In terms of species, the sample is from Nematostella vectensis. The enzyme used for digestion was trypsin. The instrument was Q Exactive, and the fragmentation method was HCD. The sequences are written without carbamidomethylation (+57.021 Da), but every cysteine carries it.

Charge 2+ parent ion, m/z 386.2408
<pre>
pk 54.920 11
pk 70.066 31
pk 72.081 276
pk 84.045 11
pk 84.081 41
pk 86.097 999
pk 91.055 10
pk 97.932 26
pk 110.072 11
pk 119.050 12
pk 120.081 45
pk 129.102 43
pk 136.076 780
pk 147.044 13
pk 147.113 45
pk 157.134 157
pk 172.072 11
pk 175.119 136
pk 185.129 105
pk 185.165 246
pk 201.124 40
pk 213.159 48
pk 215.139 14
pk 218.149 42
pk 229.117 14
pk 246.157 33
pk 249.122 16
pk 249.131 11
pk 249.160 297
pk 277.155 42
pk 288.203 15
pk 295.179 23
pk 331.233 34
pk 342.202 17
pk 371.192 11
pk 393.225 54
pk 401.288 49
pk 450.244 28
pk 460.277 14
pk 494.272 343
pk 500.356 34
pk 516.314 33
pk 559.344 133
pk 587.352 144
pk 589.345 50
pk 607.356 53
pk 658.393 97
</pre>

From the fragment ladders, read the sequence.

Precursor neutral mass is 770.467 Da (m/z 386.2408, charge state 2+).

y series | from C-terminus | start H2O + H+ (19.018):
y1 175.119: +156.101 = R
y2 288.203: +113.084 = L/I
y3 401.288: +113.085 = L/I
y4 516.314: +115.026 = D
y5 587.352: +71.038 = A
y6 658.393: +71.041 = A
From the end of the y ladder to the whole peptide (MH+): 113.08 = L/I

Starting from a proton (1.007), the b series reads from the N-terminus:
b2 185.129: +184.122 = a gap that could be A + L/I
b(n) 371.192: +186.063 = a gap that could be W, or A + D, or E + G
End of the b ladder to MH+ - H2O: 382.27 = an unread stretch

LAADLIR is the matched peptide, and its calculated mass is 770.465 Da. These steps cannot tell L from I.

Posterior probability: 99%
Explained peaks: Imm-L/I (86.097), a2 (157.134), y5 (587.352), y1 (175.119), b2 (185.129), y6 (658.393), y3 (401.288), y4 (516.314), int. DLI (342.202), y2 (288.203), b4 (371.192)